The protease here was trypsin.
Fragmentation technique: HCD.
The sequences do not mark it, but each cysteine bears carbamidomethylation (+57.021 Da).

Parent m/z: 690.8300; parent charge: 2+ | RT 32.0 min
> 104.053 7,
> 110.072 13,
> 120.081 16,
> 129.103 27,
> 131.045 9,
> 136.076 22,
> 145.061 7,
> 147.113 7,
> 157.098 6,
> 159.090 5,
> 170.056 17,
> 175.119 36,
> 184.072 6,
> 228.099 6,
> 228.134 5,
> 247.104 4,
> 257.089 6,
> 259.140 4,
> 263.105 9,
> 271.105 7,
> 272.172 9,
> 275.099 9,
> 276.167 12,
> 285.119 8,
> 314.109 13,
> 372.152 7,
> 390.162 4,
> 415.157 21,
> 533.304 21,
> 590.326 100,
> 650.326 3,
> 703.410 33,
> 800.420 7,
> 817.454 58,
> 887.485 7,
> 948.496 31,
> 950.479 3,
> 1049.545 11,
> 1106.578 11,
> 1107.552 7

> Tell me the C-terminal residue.
R = arginine.

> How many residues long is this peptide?
14 residues in total.

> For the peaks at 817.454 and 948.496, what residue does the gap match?
A residue mass of 131.040, that of methionine (M), matches the observed gap of 131.042.

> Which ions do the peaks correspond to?
y1 +R 175.119
y2 +T 276.167
y5 +GSL 533.304
y6 +G 590.326
y7 +L 703.410
y8 +N 817.454
y9 +M 948.496
y10 +T 1049.545
b1 +(carb)-S 131.045
b3 +GS 275.099
y2-NH3 259.140
b2-H2O 170.056
b3-H2O 257.089
b4-H2O 314.109
b5-H2O 415.157
a3 247.104
int. GS 145.061
int. NL 228.134
imm M 104.053

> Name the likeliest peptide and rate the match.
1. (carb)-SGSGTMNLGGSLTR (99%)

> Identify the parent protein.
F-actin-capping protein subunit beta (CAPZB, P47756), residues 182 to 195.